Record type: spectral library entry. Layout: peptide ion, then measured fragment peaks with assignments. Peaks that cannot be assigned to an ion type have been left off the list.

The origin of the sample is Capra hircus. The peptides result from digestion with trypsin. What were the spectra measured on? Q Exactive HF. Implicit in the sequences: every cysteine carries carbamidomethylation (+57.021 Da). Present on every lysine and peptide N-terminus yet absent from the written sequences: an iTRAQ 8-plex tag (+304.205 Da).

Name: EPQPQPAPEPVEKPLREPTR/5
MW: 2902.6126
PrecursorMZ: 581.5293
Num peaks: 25
101.071 11 imm(Q)
102.055 6 imm(E)
169.097 15 internal PA
175.119 17 y1
198.123 12 internal PQ-CO
199.109 14 internal PT
226.119 47 internal PQ
227.102 14 internal PE
373.219 7 y3
434.252 100 b1
531.304 7 b2
542.658 38 y11(3+)
618.022 41 y13(3+)
631.365 5 a3
641.703 8 y14(3+)
650.902 12 y8(2+)
659.360 33 b3
804.969 9 y11-NH3(2+)
813.483 50 y11(2+)
851.469 7 y7-NH3
878.010 8 y12(2+)
918.011 7 y13-NH3(2+)
926.530 38 y13(2+)
962.049 9 y14(2+)
1010.579 21 y15(2+)
How sure: very high, 99%